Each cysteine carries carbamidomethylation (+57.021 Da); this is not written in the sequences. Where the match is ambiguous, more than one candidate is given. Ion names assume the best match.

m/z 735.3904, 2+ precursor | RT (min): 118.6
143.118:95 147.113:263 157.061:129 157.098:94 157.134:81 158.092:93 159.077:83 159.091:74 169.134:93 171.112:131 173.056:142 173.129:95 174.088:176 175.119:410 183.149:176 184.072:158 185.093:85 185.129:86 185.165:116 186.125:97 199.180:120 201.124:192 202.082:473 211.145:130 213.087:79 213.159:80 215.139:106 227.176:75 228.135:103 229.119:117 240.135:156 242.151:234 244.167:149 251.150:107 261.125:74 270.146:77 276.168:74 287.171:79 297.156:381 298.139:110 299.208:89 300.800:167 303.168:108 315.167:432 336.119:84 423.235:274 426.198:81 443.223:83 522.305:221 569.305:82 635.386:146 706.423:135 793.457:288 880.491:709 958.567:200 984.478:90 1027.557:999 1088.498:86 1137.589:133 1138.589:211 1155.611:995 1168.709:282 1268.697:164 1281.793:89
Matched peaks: 157.134 (int(AL-CO)), 158.092 (y1-NH3), 159.077 (int(SA)), 173.129 (int(SI-CO)), 174.088 (a2), 175.119 (y1), 184.072 (b2-H2O), 185.129 (int(AL)), 185.165 (int(LV-CO)), 201.124 (int(SI)), 202.082 (b2), 213.159 (int(LV)), 242.151 (int(IQ)), 276.168 (y2), 287.171 (a3), 297.156 (b3-H2O), 298.139 (b3-NH3), 315.167 (b3), 423.235 (y3), 426.198 (b4-NH3), 443.223 (b4), 522.305 (y4), 569.305 (y10-H2O²⁺), 635.386 (y5), 706.423 (y6), 793.457 (y7), 880.491 (y8), 1027.557 (y9), 1138.589 (y10-NH3), 1155.611 (y10), 1268.697 (y11)
Match: NSIQFSSALVFTR
Est. probability: 99%
Formula: C66H104N18O20 | Monoisotopic mass: 1468.7674 Da | Precursor mass error: -0.8 ppm | Intensity explained: 66% | Bonds covered: 11 of 12 | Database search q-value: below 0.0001 | Order not fixed by the main ion series: N1-S2

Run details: Biological source: Rattus norvegicus. Sample details: strain: Sprague-Dawley; material: liver; treatment: disulfiram; dose: 100 mg/kg body weight; medium: standard diet; time: 12 weeks. Digested with trypsin. These are HCD spectra acquired on Q Exactive.